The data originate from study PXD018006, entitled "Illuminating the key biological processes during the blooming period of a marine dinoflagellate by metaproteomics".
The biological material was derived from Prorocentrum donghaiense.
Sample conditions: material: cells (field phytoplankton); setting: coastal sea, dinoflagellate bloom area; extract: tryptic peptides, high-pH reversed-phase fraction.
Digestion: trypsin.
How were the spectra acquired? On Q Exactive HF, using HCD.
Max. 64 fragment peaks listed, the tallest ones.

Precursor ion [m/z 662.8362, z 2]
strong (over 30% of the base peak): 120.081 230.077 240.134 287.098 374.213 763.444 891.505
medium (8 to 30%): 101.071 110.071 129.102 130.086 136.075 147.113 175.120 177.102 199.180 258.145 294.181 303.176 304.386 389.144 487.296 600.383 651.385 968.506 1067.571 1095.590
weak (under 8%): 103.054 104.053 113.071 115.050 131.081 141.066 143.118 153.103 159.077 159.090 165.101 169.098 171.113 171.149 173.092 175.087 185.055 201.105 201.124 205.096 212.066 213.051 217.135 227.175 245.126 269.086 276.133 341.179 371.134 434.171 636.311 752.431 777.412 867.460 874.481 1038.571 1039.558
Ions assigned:
- imm Q, 101.071
- imm F, 120.081
- imm Y, 136.075
- y1, 175.120
- internal GF-CO, 177.102
- internal LL-CO, 199.180
- internal GF, 205.096
- b2-H2O, 212.066
- b2-NH3, 213.051
- internal LL, 227.175
- b2, 230.077
- b3-H2O, 269.086
- internal FQ, 276.133
- b3, 287.098
- y3, 303.176
- y4, 374.213
- b4, 434.171
- y5, 487.296
- y6, 600.383
- y7, 763.444
- y8-NH3, 874.481
- y8, 891.505
- y9, 1038.571
- y10, 1095.590
Call: DNGFQYLLAGAR (0.99)
Mods: none | Molecular formula: C59H89N17O18 | Mass error: +0.5 ppm | Cleavages seen: 9 of 11 | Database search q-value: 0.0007 | Precursor neutral mass: 1323.658 Da | Residues the ladder does not order: D1-N2, G10-A11